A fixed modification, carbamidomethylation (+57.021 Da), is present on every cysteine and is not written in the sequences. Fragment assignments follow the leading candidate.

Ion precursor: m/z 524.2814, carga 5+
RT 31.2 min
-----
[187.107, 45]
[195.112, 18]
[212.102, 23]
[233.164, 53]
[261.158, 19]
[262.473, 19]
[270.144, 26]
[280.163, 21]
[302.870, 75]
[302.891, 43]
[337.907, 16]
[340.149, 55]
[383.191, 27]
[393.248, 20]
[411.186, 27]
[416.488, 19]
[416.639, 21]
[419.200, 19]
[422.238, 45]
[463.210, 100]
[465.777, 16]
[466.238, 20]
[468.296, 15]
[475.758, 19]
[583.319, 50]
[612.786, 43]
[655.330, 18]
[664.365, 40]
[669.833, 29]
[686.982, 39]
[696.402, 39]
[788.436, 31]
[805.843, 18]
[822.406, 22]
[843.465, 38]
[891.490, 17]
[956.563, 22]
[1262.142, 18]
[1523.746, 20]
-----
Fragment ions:
- 468.30: y4
- 583.32: y5 +D
- 195.11: y5³⁺
- 696.40: y6 +L
- 843.47: y7 +F
- 422.24: y7²⁺
- 956.56: y8 +L
- 612.79: b11²⁺
- 822.41: b15-H2O²⁺
- 187.11: a2
Candidates, best first: {"DVQAM(+15.99)HKPVSDLPNLLFLDHALK": "probable, 90%"}
PTMs: oxidation on M5
Molecular formula: C118H189N31O34S
Calculated monoisotopic mass: 2616.3734 Da
Error: -1.1 ppm
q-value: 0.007
Precursor neutral mass: 2616.371 Da

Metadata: Organism: Mus musculus. Co-immunoprecipitation proteomics from mouse hearts to examine interaction partners of BCKDH complex component DBT and of MCCA in wild type versus mitolnc-deficient mice. Specific antibody pull-downs are compared with IgG control pull-downs, with three biological replicates per group, each analysed as several runs. Heart lysates in RIPA buffer immunoprecipitated with anti-DBT, anti-MCCA or IgG on protein G beads; tryptic peptides analysed label-free by nanoLC C18 on Q Exactive HF, positive ESI, data-dependent acquisition. Recorded for this sample: genotype: wild type; treatment: anti-MCCA antibody pull-down. Proteins were digested with trypsin. Dissociation method: HCD.